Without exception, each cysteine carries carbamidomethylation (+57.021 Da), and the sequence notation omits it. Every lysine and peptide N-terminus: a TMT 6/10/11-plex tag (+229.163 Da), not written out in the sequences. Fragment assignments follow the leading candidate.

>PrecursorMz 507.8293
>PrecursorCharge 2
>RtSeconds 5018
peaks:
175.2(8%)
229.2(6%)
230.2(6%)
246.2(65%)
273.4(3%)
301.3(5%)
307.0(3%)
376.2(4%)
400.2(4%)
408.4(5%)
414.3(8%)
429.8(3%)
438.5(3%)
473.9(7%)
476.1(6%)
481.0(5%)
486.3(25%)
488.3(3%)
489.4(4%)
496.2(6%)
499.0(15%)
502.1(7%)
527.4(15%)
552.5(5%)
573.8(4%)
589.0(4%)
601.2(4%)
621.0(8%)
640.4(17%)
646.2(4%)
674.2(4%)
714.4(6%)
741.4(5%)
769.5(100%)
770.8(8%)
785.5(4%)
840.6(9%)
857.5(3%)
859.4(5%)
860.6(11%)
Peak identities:
769.5 b5
246.2 y2
640.4 b4
499.0 prec-H2O(2+)
527.4 b3
840.6 b6
414.3 b2
175.2 y1
229.2 y2-NH3
714.4 y6
488.3 y4
Proposed sequence: ALLLEAR (tentative) or ALILEAR (tentative)
Mass alone cannot separate the I and L versions.

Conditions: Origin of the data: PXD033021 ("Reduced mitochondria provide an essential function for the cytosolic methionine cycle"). Origin (species): Paratrimastix pyriformis. Digested with trypsin. Recorded with CID fragmentation (instrument: Orbitrap Fusion). The fragment scans are low resolution (about ±0.5 m/z).